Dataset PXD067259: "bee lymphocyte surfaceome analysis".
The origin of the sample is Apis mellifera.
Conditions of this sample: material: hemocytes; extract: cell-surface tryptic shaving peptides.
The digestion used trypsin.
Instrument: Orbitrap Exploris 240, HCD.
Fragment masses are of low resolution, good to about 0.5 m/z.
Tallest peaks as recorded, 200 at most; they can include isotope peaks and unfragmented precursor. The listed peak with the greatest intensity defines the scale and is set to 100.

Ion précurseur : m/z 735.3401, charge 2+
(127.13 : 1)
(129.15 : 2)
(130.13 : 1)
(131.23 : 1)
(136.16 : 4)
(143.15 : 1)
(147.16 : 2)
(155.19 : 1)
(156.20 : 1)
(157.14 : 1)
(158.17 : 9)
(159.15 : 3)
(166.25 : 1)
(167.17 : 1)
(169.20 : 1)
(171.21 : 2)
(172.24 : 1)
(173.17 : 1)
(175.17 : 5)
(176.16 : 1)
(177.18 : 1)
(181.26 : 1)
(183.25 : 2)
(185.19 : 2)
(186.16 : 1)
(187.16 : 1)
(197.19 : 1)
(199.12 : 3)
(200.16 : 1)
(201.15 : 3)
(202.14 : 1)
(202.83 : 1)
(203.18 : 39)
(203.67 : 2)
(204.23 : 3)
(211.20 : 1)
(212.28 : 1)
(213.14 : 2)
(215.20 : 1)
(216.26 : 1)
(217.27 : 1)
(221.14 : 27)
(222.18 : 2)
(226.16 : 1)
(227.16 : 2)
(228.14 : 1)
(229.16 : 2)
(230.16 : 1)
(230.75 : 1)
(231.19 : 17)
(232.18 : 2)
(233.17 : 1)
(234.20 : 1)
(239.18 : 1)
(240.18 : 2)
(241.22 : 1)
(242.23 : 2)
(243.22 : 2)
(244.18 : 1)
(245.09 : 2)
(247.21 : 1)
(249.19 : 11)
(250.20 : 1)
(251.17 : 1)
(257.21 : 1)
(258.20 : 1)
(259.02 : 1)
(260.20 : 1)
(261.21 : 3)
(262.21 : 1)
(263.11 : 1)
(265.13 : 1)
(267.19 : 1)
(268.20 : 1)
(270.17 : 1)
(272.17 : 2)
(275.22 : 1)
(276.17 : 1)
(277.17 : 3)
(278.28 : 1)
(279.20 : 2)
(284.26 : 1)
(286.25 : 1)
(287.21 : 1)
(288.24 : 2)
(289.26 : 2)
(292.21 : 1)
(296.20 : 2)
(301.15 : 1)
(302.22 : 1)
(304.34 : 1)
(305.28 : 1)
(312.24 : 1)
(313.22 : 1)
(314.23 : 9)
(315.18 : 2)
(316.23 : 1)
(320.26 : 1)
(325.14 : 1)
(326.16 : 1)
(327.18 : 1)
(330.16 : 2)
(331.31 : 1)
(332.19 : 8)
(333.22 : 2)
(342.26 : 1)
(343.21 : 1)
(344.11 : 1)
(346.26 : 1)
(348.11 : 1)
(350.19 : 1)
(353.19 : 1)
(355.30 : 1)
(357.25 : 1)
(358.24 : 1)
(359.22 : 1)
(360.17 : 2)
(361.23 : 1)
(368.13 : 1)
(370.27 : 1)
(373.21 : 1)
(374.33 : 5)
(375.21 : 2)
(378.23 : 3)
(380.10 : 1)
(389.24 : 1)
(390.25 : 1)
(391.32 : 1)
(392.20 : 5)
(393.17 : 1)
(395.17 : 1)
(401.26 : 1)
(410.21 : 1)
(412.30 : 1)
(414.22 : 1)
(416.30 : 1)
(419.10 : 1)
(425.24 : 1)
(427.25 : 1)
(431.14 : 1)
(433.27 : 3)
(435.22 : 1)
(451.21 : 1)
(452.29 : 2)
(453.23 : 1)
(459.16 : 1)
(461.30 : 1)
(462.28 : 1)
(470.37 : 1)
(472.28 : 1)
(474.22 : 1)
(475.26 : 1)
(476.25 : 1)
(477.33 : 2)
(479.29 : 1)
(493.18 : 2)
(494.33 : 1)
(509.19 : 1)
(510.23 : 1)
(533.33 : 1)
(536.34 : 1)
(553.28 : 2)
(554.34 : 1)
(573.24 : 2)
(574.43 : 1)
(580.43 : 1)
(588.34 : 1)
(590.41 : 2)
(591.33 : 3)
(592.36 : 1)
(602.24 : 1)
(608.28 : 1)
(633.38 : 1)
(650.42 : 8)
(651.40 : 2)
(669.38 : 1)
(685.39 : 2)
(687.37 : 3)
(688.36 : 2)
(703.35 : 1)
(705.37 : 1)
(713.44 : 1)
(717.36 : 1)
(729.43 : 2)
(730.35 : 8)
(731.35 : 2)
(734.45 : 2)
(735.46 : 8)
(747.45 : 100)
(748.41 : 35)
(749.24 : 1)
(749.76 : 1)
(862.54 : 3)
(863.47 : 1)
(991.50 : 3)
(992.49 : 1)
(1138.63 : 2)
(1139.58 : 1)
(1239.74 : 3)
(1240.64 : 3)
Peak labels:
mz,ion
175.17,y(1) +R
289.26,y(2) +N
452.29,y(3) +Y
650.42,y(5) +PT
747.45,y(6) +P
374.33,y(6)^2
862.54,y(7) +D
991.50,y(8) +E
1239.74,y(10) +TF
231.19,b(2) +MV
332.19,b(3) +T
158.17,y(1)-17
729.43,y(6)-18
730.35,y(6)-17
314.23,b(3)-18
203.18,a(2)
136.16,Y immonium
453.23,y(3) M+1
651.40,y(5) M+1
731.35,y(6)-17 M+1
748.41,y(6) M+1
863.47,y(7) M+1
992.49,y(8) M+1
1240.64,y(10) M+1
Best hit: MVTFEDPPTYNR
Match confidence: 0.99
Modifications: none
Elemental formula: C65H96N16O21S
Calculated monoisotopic mass: 1468.6657 Da
Explained intensity: 50%
From protein: V-type proton ATPase subunit a (LOC727630, A0A7M7SQF7)
Residues: 365-376
Species: Apis mellifera
Neutral mass: 1468.666 Da
Order not shown by the fragments: M1-V2, P8-T9